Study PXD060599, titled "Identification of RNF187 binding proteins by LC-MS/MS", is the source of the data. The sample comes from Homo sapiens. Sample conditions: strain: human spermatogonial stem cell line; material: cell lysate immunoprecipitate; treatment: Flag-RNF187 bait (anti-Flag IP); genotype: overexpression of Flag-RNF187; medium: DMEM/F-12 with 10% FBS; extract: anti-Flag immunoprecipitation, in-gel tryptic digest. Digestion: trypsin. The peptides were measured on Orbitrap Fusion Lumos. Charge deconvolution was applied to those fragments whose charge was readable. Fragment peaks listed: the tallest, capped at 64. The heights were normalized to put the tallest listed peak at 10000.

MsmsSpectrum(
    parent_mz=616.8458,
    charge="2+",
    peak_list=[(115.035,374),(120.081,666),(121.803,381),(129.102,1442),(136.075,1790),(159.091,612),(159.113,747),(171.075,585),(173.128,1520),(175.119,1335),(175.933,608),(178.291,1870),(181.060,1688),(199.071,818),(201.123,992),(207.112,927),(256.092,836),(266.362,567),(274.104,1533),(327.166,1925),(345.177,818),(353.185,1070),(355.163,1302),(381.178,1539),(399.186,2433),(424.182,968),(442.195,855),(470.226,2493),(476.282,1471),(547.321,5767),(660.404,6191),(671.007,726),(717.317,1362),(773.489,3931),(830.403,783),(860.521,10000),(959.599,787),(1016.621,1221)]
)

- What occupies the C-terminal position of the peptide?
  It is arginine (R).

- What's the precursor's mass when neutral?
  It is 1231.677 Da, since (m/z − 1.00728) × 2 gives that value.

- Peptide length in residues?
  12 residues.

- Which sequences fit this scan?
  ESGVSLIATVTR, secure

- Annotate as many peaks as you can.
  173.128: internal-SL-CO, 175.119: y1, 199.071: b2-H2O, 201.123: internal-SL, 256.092: b3-H2O, 274.104: b3, 355.163: b4-H2O, 442.195: b5-H2O, 476.282: y4, 547.321: y5, 660.404: y6, 773.489: y7, 860.521: y8, 1016.621: y10

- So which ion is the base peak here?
  The annotation at m/z 860.521 is y8, which stands for the last 8 residues (SLIATVTR), charge 1+.

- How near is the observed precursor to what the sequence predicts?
  Calculation gives m/z 616.8459, hence an error of -0.1 ppm.

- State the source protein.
  Dedicator of cytokinesis protein 4 (DOCK4, Q8N1I0), residues 1146 to 1157.

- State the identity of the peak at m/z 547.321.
  The ion observed at m/z 547.321 is y5. It represents the last 5 residues (ATVTR), charge 1+.